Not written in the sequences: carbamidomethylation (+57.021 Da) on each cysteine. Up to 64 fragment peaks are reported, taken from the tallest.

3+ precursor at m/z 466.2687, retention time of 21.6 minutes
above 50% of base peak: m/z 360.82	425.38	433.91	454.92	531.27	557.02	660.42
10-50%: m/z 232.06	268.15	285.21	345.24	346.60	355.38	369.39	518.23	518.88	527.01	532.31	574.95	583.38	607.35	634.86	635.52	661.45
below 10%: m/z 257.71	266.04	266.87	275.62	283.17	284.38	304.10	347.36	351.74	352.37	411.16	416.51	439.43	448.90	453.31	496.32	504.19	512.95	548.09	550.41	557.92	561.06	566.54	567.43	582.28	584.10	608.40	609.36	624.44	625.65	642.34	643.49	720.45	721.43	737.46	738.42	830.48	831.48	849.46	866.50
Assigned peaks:
- y2, 232.06
- b2-NH3, 268.15
- b2, 285.21
- y3, 345.24
- b7++, 369.39
- b8++, 433.91
- b9++, 527.01
- y4, 531.27
- y4 isotope, 532.31
- b5-NH3, 550.41
- y10++, 557.02
- b5, 567.43
- b10++, 583.38
- b6-NH3, 607.35
- b6-NH3 isotope, 608.40
- b6, 624.44
- y11++, 634.86
- y5-H2O, 642.34
- y5-H2O isotope, 643.49
- y5, 660.42
- y5 isotope, 661.45
- b7-NH3, 720.45
- b7-NH3 isotope, 721.43
- b7, 737.46
- b7 isotope, 738.42
- y7, 830.48
- y7 isotope, 831.48
- b8-NH3, 849.46
- b8, 866.50
Proposed sequence: QRPGKGLEWIGR
Match probability: 0.85
Alternative assignments: KRPGQGLEWIGR (prob. 0.15)
Intensity explained: 57%
Bonds covered: 8 of 11
Neutral mass: 1395.784 Da
Order taken from the database: P3-K5, G11-R12

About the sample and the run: Enzyme used for proteolysis: trypsin. Instrument: LTQ Orbitrap. Fragments were measured at unit resolution, so match them within 0.5 m/z.